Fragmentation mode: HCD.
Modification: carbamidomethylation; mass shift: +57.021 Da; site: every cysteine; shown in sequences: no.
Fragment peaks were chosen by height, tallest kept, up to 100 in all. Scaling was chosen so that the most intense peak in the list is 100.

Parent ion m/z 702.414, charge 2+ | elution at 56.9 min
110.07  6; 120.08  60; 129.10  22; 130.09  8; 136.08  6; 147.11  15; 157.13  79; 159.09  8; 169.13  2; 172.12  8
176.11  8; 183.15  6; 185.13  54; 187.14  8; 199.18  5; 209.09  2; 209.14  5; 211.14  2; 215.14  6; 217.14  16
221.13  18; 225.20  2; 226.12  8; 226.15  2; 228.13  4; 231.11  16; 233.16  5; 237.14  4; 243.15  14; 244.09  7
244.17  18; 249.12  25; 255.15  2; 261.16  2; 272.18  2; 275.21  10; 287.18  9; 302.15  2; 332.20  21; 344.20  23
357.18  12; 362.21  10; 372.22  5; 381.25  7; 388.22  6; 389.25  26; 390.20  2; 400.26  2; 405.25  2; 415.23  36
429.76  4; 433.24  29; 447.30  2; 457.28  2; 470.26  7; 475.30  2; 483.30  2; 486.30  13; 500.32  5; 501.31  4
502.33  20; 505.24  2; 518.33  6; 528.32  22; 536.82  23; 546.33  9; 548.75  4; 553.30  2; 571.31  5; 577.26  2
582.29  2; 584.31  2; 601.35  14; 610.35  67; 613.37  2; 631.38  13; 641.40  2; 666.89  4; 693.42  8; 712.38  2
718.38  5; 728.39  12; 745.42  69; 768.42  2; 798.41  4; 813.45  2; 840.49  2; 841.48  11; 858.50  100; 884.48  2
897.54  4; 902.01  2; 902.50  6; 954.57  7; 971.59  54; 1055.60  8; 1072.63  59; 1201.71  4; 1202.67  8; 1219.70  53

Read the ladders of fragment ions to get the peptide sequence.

Neutral mass 1402.813 Da (precursor m/z 702.414, 2+).

y series, read from the C-terminus, beginning at water plus a proton (19.018):
y1 147.11: +128.09 = K
y2 275.21: +128.10 = K
y3 389.25: +114.04 = N
y4 502.33: +113.08 = L/I
y5 631.38: +129.05 = E
y6 745.42: +114.04 = N
y7 858.50: +113.08 = L/I
y8 971.59: +113.09 = L/I
y9 1072.63: +101.04 = T
y10 1219.70: +147.07 = F
From the last y ion to the intact peptide (MH+): 184.12 = possibly A + L/I

The b series is read from the N-terminus and starts from a proton (1.007):
b2 185.13: +184.12 = possibly A + L/I
b3 332.20: +147.07 = F
b4 433.24: +101.04 = T
b5 546.33: +113.09 = L/I
b 902.50: +356.17 = an unassigned stretch

The steps fix [gap 184.12]FTLLNELNKK, where a mass stands for residues that they leave open. L stands for leucine or isoleucine, which have the same mass.

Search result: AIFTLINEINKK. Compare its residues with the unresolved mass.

AI accounts for the 184.12 gap (calc. 184.121).
Total: 1402.818 Da calculated, 1402.813 Da from the precursor.

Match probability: 99%
Peak labels:
  858.50 y7
  157.13 a2
  745.42 y6
  610.35 y10++
  120.08 Imm-F
  1072.63 y9
  185.13 b2
  971.59 y8
  1219.70 y10
  415.23 b4-H2O
  433.24 b4
  389.25 y3
  249.12 internal FT
  344.20 internal IFT-H2O
  536.82 y9++
  528.32 b5-H2O
  129.10 y1-H2O
  332.20 b3
  502.33 y4
  221.13 internal FT-CO
  231.11 internal FT-H2O
  147.11 y1
  601.35 y10-H2O++
  243.15 internal NK
  486.30 y8++
  631.38 y5
  357.18 internal INE
  728.39 y6-NH3
  841.48 y7-NH3
  275.21 y2
  362.21 internal IFT
  546.33 b5
  187.14 internal TL-CO
  693.42 precursor-H2O++
  1202.67 y10-NH3
  1055.60 y9-NH3
  130.09 y1-NH3
  470.26 internal LINE
  954.57 y8-NH3
  244.09 internal NE
  902.50 b8
  215.14 internal TL
  518.33 a5
  233.16 internal IF-CO
  372.22 y3-NH3
  228.13 internal IN
  429.76 y7++
  666.89 y11++
  840.49 y7-H2O
  405.25 a4
  261.16 internal IF
  613.37 y5-H2O
  641.40 b6-H2O
  884.48 b8-H2O